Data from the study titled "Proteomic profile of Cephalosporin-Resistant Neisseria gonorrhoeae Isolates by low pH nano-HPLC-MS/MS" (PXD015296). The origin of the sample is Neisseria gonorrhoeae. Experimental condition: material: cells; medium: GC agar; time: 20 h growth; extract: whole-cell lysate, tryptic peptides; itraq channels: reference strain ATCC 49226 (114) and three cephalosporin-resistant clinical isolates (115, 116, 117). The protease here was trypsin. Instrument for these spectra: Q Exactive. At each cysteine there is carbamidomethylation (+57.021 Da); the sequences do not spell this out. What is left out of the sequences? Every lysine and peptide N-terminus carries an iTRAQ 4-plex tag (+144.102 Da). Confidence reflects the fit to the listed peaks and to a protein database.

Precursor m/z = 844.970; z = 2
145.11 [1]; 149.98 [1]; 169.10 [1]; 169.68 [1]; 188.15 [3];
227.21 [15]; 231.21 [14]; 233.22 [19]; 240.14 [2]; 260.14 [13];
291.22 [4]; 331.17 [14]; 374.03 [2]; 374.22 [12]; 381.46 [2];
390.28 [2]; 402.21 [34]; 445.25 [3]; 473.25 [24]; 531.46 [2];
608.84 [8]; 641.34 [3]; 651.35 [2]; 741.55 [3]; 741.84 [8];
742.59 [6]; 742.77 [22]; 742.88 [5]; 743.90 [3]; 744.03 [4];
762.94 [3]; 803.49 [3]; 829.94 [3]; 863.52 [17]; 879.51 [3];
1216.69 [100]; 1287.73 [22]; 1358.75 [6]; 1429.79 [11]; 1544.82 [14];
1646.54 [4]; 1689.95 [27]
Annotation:
863.52 y6
1216.69 y10
608.84 y10^2
1287.73 y11
1358.75 y12
1429.79 y13
260.14 b1
331.17 b2
402.21 b3
473.25 b4
641.34 b6
374.22 a3
445.25 a4
169.10 AP internal
240.14 AAP internal
145.11 tag ion
Candidate peptides:
1) DAAAPAANPGKVYR [90%]
PTMs: only the fixed ones; Measured neutral mass: 1687.925 Da; Order not fixed by the main ion series: P5-A6, A7-N8, P9-R14